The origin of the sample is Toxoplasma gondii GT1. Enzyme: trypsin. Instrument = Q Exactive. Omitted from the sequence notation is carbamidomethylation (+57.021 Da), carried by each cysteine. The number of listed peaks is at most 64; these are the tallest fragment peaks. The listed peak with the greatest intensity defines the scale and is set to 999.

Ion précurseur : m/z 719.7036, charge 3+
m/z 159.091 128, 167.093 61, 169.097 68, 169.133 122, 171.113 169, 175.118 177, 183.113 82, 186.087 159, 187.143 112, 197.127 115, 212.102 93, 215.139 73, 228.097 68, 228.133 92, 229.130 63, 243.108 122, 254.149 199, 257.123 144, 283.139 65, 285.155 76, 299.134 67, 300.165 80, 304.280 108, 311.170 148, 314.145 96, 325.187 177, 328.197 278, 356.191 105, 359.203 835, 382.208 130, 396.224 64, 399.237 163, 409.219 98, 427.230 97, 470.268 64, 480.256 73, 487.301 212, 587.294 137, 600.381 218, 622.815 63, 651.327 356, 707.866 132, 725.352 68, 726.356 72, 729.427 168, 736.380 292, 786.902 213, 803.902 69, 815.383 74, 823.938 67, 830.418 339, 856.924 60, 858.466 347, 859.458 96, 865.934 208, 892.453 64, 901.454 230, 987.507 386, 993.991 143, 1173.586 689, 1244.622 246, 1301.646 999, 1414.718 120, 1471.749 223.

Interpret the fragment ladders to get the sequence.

Neutral precursor mass: 2156.089 Da, from m/z 719.7036 at charge 3+.

y ions read from the C-terminal end; the starting point is water plus a proton (19.018):
y1 175.118: +156.100 = R
y3 359.203: +184.085 = a gap that could be P + S
y4 487.301: +128.098 = K
y5 600.381: +113.080 = L/I
y6 729.427: +129.046 = E
y7 858.466: +129.039 = E
y8 987.507: +129.041 = E
y9 1173.586: +186.079 = W
y10 1244.622: +71.036 = A
y11 1301.646: +57.024 = G
y12 1414.718: +113.072 = L/I
y13 1471.749: +57.031 = G
From the last y ion to the whole peptide (MH+): 685.35 = a gap (residues unknown)

The b ions, taken from the N-terminus, build up from a proton (1.007):
b2 171.113: +170.106 = a gap that could be A + V, or G + L/I
b3 228.133: +57.020 = G
b4 285.155: +57.022 = G
b5 356.191: +71.036 = A
b6 427.230: +71.039 = A

b 427.230 plus y 1471.749 differs from the neutral mass plus two protons by 259.12 = a gap that could be K + M

Reading, N- to C-terminus: <170.106>GGAA<259.12>GLGAWEEELK<184.085>R (unresolved stretches are given as masses). L stands for leucine or isoleucine, which have the same mass.

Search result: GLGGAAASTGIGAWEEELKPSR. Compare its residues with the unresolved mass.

- GL: calculated 170.106, observed 170.106
- AST: calculated 259.117, observed 259.12
- PS: calculated 184.085, observed 184.085
Whole peptide: calculated 2156.086 Da, measured 2156.089.

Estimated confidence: 0.99
Identified fragments: 175.12 [y1], 359.20 [y3], 487.30 [y4], 600.38 [y5], 729.43 [y6], 858.47 [y7], 987.51 [y8], 1173.59 [y9], 587.29 [y9^2], 1244.62 [y10], 622.82 [y10^2], 1301.65 [y11], 651.33 [y11^2], 1414.72 [y12], 707.87 [y12^2], 1471.75 [y13], 736.38 [y13^2], 786.90 [y14^2], 830.42 [y15^2], 865.93 [y16^2], 901.45 [y17^2], 993.99 [y20^2], 171.11 [b2], 228.13 [b3], 285.16 [b4], 356.19 [b5], 427.23 [b6], 470.27 [y4-17], 856.92 [y16-18^2], 892.45 [y17-18^2], 409.22 [b6-18], 480.26 [b7-18], 725.35 [b10-18], 328.20 [a5], 399.24 [a6], 186.09 [GGA internal], 257.12 [GGAA internal], 159.09 [imm W]